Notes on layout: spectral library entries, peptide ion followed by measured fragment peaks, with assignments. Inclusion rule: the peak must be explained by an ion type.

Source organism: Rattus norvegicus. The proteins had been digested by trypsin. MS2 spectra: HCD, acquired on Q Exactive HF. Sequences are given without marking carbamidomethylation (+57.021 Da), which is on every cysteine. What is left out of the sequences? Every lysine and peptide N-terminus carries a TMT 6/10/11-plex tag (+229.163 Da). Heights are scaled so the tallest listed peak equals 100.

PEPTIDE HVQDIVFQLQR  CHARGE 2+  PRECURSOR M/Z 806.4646
110.072 : 15 [Imm-H]
120.081 : 17 [Imm-F]
175.119 : 45 [y1]
230.171 : 100 [intact tag]
339.235 : 16 [a1]
367.230 : 66 [b1]
466.299 : 31 [b2]
709.386 : 45 [b4]
797.957 : 15 [precursor-NH3 2+]
822.469 : 13 [b5]
903.543 : 36 [y7]
921.540 : 18 [b6]
1018.567 : 12 [y8]
1146.629 : 29 [y9]
1245.697 : 33 [y10]
Estimated probability: 0.99

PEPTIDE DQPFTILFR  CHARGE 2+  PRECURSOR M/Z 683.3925
120.081 : 42 [Imm-F]
158.093 : 14 [y1-NH3]
175.120 : 100 [y1]
230.171 : 96 [intact tag]
305.164 : 23 [y2-NH3]
345.198 : 73 [b1]
445.265 : 13 [a2]
473.261 : 42 [b2]
818.421 : 33 [b5]
893.526 : 44 [y7]
931.511 : 26 [b6]
1004.567 : 16 [y8-NH3]
1021.585 : 48 [y8]
1044.599 : 19 [b7]
Estimated probability: 0.99

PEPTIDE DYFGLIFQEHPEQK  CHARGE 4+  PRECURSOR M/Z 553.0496
110.072 : 30 [Imm-H]
120.081 : 85 [Imm-F]
136.076 : 7 [Imm-Y]
230.171 : 15 [intact tag]
267.109 : 14 [int. EH]
276.135 : 11 [int. FQ]
345.197 : 13 [b1]
365.718 : 13 [y4 2+]
376.276 : 29 [y1]
395.171 : 6 [int. QEH]
425.242 : 11 [y5-H2O 2+]
434.249 : 15 [y5 2+]
480.268 : 9 [a2]
498.769 : 6 [y6 2+]
504.335 : 18 [y2]
508.261 : 30 [b2]
542.237 : 12 [int. FQEH]
562.801 : 9 [y7 2+]
627.331 : 11 [a3]
633.379 : 11 [y3]
636.334 : 59 [y8 2+]
655.329 : 21 [b3]
692.871 : 13 [y9 2+]
712.351 : 100 [b4]
730.431 : 100 [y4]
797.441 : 21 [a5]
825.436 : 64 [b5]
938.523 : 8 [b6]
Estimated probability: 0.99